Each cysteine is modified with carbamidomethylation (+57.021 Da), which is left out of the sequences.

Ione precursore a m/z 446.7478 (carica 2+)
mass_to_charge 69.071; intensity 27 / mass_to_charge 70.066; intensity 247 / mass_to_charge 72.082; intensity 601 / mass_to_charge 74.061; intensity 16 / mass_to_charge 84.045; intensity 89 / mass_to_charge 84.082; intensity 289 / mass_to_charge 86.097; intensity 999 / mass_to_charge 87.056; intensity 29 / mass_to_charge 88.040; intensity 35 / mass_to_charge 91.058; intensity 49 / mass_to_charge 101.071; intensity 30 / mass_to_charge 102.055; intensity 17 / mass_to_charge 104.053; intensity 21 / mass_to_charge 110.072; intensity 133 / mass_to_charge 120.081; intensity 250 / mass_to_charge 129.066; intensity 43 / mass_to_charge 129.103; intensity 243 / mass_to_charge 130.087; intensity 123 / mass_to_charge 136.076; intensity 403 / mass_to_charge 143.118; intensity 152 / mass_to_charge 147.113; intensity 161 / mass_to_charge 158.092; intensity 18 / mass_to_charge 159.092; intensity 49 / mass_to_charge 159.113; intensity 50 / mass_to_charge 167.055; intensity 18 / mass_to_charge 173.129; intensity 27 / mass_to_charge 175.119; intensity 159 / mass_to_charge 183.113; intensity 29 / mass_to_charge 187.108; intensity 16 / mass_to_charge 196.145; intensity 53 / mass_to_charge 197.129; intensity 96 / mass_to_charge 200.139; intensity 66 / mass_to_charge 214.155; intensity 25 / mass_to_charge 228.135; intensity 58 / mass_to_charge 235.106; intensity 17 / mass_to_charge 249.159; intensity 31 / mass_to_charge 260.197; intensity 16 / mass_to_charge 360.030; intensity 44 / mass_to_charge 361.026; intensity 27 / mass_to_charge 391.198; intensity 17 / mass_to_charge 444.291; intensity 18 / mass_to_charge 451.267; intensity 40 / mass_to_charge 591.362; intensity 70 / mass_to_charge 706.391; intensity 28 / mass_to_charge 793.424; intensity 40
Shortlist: {"VSDFGLVR": "99%"}
PTMs: none
Error: -0.4 ppm
Matched intensity: 46%
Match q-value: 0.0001
Observed mass: 891.481 Da
Residues the ladder does not order: G5-V7
Fragment annotation: y1 175.119, y4 444.291, y5 591.362, y6 706.391, y7 793.424, b2 187.108, y1-NH3 158.092, a2 159.113, V immonium 72.082, L/I immonium 86.097, D immonium 88.040, F immonium 120.081

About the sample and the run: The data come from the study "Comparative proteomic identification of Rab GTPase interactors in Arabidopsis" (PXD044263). The biological material was derived from Arabidopsis thaliana. Conditions of this sample: strain: Col-0; material: roots; treatment: naphthyl acetic acid; dose: 5 µM; time: 3 days after treatment (17 days growth); medium: 0.3x Murashige and Skoog, 1% sucrose, liquid; extract: anti-GFP co-immunoprecipitation of crosslinked microsomes. Proteins were subjected to digestion with trypsin. Source instrument: Q Exactive.